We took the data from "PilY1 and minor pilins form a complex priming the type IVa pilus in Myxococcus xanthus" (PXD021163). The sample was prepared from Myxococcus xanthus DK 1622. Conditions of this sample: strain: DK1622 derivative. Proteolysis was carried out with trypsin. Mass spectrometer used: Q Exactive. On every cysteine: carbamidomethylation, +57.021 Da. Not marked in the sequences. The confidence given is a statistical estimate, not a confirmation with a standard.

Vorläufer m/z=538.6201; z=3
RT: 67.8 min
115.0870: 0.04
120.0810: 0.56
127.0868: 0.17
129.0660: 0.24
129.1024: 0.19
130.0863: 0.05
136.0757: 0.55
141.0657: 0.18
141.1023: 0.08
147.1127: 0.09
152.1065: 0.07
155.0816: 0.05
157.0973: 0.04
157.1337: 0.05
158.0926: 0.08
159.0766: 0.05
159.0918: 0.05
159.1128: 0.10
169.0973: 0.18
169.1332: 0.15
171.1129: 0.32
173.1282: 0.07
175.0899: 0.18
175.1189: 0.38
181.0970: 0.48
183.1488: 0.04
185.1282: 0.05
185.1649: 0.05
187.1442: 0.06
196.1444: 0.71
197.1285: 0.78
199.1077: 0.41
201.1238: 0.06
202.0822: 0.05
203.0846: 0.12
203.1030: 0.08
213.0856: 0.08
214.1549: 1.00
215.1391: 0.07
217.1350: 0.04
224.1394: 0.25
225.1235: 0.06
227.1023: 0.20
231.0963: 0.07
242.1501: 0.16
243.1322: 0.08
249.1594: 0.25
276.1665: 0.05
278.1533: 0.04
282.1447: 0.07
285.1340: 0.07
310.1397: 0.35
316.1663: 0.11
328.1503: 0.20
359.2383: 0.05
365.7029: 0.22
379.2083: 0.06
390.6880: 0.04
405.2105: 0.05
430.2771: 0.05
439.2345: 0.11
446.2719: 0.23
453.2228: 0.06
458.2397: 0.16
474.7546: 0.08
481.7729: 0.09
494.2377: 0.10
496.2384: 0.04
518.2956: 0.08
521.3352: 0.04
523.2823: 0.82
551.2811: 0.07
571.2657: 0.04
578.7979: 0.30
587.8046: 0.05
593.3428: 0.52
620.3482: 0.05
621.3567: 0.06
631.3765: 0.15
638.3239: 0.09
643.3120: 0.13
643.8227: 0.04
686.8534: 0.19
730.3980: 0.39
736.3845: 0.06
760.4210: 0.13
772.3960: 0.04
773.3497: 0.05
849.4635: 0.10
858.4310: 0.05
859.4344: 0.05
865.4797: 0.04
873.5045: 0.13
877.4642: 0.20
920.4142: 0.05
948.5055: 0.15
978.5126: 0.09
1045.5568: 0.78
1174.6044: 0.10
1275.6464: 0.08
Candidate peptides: {"QLPTEPAFHFSALR": "99%"}
Modifications: none | Formula: C75H112N20O20 | Calculated monoisotopic mass: 1612.8362 Da | Mass error: +1.4 ppm | Share of listed intensity explained: 62% | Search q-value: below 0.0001 | Organism: Myxococcus xanthus | Observed mass: 1612.838 Da | Stretches of unproven order: Q1-L2, A12-L13
Annotated peaks:
imm F 120.08
internal SA-H2O 141.07
internal PA-CO 141.10
internal AL-CO 157.13
y1-NH3 158.09
internal SA 159.08
internal PA 169.10
internal PT-CO 171.11
y1 175.12
internal PT-H2O 181.10
internal AL 185.13
internal PT 199.11
internal TE-CO 203.10
internal TE-H2O 213.09
a2 214.15
b2-H2O 224.14
b2-NH3 225.12
internal EP 227.10
internal TE 231.10
b2 242.15
internal FH 285.13
internal PTE-H2O 310.14
internal PAF 316.17
internal PTE 328.15
y3 359.24
y6 2+ 365.70
y7 2+ 439.23
y4 446.27
internal PAFH 453.22
y12 3+ 458.24
y8 2+ 474.75
internal PTEPA 496.24
y9 2+ 523.28
b5-H2O 551.28
y10-H2O 2+ 578.80
y10 2+ 587.80
y5 593.34
y11 2+ 638.32
internal PTEPAF 643.31
y12 2+ 686.85
y6 730.40
y7 877.46
y8 948.51
y9 1045.56
y10 1174.60
y11 1275.65
Apparently also in the isolation window: MRPADMAFVVDGFR (3+), giving y3 379.21, y4 494.24, b5 571.27, b8 920.41